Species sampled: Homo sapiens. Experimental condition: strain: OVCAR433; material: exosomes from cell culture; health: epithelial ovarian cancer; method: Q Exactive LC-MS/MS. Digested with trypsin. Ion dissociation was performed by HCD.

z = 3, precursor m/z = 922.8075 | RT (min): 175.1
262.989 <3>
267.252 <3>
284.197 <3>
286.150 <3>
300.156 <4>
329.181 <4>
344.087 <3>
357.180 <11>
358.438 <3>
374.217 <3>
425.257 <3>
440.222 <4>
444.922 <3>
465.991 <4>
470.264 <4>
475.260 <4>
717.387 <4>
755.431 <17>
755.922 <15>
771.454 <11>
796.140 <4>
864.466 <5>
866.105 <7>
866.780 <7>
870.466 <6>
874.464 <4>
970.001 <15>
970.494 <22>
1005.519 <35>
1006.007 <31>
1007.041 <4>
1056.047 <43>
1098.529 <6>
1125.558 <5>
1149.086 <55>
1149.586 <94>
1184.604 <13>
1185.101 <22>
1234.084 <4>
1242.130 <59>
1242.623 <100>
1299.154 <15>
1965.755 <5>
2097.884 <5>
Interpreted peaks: 771.454: y6 | 755.431: y11++ | 970.001: y15++ | 1005.519: y16++ | 1056.047: y17++ | 1149.086: y18++ | 1184.604: y19++ | 1242.130: y20++ | 866.105: y21+++ | 284.197: b3 | 470.264: b5 | 286.150: y2-NH3 | 300.156: int. IN(deam)A | 970.494: y15++ iso1 | 1149.586: y18++ iso1 | 1185.101: y19++ iso1 | 1242.623: y20++ iso1
Suggested sequence: GLIN(deam)AWTAAENDRWPWIQINLQR (confidence 0.90)
Formula: C126H188N36O35
Calculated mass: 2765.4038 Da
Precursor mass error: -1.1 ppm
Explained intensity: 75%
Protein match: EGF-like repeat and discoidin I-like domain-containing protein 3 (EDIL3, O43854)
Protein's organism: Homo sapiens
Observed mass: 2765.401 Da
Stretches of unproven order: G1-L2, A9-D12, R13-I17, Q18-R23